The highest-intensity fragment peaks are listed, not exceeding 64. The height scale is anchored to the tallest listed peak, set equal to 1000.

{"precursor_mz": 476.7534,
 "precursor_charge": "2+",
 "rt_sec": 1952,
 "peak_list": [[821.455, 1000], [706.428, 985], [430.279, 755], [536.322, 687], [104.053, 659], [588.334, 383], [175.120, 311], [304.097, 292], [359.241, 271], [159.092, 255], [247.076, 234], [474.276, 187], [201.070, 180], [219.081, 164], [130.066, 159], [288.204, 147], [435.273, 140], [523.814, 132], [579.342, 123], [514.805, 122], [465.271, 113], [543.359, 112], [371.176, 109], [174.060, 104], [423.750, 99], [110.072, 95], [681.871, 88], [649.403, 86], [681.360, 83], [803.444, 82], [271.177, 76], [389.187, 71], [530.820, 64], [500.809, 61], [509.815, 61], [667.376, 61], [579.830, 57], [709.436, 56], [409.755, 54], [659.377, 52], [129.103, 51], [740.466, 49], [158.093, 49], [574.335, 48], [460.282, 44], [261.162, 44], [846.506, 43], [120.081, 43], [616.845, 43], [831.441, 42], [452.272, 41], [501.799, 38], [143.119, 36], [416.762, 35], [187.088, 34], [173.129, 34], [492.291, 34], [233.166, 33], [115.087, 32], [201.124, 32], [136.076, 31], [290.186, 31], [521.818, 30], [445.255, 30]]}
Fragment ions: 175.120 [y1], 288.204 [y2], 435.273 [y3], 536.322 [y4], 649.403 [y5], 706.428 [y6], 821.455 [y7], 247.076 [b2], 304.097 [b3], 158.093 [y1-NH3], 271.177 [y2-NH3], 803.444 [y7-H2O], 219.081 [a2], 233.166 [int. FL-CO], 261.162 [int. FL], 104.053 [Imm-M], 120.081 [Imm-F]
Likeliest peptide: MDGLTFLR
Confidence: 0.99
Modifications: none
Elemental formula: C42H69N11O12S
Mass error: +7.8 ppm
Intensity explained: 52%
Bond coverage: 7 of 7
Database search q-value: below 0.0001
Protein: Protein-glutamate methylesterase/protein-glutamine glutaminase 1 (cheB1, P62636)
Position in protein: 63-70
Neutral mass: 951.492 Da
Residues the ladder does not order: none

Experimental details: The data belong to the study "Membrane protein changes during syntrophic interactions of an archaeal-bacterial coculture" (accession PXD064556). Species listed for the study: Nitratidesulfovibrio vulgaris str. Hildenborough and Methanococcus maripaludis S2. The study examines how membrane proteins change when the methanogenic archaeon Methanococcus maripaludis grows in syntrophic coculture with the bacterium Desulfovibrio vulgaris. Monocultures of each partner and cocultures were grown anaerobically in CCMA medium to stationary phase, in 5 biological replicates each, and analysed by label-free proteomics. Experimental condition: material: whole cells; medium: CCMA medium, anaerobic, 37 °C; time: stationary phase. Cleavage enzyme: trypsin. Mass spectrometer Orbitrap Exploris 480, fragmentation HCD.